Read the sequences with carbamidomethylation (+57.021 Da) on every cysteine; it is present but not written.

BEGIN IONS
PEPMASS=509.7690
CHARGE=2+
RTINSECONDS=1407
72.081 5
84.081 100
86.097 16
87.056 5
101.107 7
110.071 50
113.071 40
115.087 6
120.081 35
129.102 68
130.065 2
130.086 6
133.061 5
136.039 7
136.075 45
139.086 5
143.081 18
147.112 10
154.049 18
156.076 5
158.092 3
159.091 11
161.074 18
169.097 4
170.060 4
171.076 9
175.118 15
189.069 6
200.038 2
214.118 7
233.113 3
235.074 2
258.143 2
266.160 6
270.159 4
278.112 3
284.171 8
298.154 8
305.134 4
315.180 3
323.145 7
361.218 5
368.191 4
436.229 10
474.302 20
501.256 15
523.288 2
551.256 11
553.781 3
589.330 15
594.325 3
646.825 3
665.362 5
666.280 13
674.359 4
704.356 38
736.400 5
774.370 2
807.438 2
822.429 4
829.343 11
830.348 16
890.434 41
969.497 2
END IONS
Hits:
  KWDDLSVR (99%)
Modified residues: none | Elemental formula: C45H71N13O14 | Calculated monoisotopic mass: 1017.5243 Da | Share of listed intensity explained: 37% | Bond coverage: 6 of 7 | Measured neutral mass: 1017.523 Da
What each peak is:
m/z 84.081: K-NH3 immonium
m/z 890.434: y7
m/z 704.356: y6
m/z 474.302: y4
m/z 86.097: L/I immonium
m/z 589.330: y5
m/z 175.118: y1
m/z 501.256: p-NH3^2
m/z 159.091: W immonium
m/z 298.154: b2-NH3
m/z 101.107: a1
m/z 72.081: V immonium
m/z 361.218: y3
m/z 158.092: y1-NH3
m/z 315.180: b2

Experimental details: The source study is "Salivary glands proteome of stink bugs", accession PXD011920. Recorded for this sample: material: salivary glands (mature females); extract: soluble protein, trypsin digest. The digestion used trypsin. These spectra were measured on Q Exactive Plus.